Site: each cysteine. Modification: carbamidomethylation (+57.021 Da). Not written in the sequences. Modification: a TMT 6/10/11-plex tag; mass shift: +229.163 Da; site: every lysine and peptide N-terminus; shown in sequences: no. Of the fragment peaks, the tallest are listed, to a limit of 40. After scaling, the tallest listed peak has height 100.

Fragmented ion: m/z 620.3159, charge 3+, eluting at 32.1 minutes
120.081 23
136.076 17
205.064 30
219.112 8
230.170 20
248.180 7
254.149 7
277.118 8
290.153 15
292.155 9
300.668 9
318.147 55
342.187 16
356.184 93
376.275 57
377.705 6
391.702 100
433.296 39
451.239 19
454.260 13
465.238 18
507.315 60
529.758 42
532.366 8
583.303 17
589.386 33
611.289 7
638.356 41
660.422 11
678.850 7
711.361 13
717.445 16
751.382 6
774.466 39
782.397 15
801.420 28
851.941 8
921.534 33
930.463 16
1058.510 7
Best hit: SHEQAFEYMMK
Confidence in the match: 99%
Mods: only the fixed ones | Chemical formula: C77[13C]8H129N17[15N]2O23S2 | Mass error: +5.3 ppm | Intensity explained: 63% | Bonds covered: 9 of 10 | Observed mass: 1857.926 Da | Order taken from the database: S1-H2
Peak identities:
m/z 120.08: F immonium
m/z 136.08: Y immonium
m/z 219.11: internal AF
m/z 230.17: tag ion
m/z 277.12: internal FE
m/z 292.16: b3++
m/z 356.18: b4++
m/z 376.28: y1+
m/z 391.70: b5++
m/z 454.26: b2+
m/z 465.24: b6++
m/z 507.32: y2+
m/z 529.76: b7++
m/z 583.30: b3+
m/z 611.29: b8++
m/z 638.36: y3+
m/z 711.36: b4+
m/z 782.40: b5+
m/z 801.42: y4+
m/z 930.46: y5+
m/z 1058.51: b7+

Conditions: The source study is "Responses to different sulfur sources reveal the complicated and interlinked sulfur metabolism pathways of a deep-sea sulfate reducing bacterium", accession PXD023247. organism=Oceanidesulfovibrio marinus. Sample details: run type: fraction series; strain: CS1; material: cells. Proteins were digested with trypsin. The instrument was Q Exactive Plus, and the fragmentation method was HCD.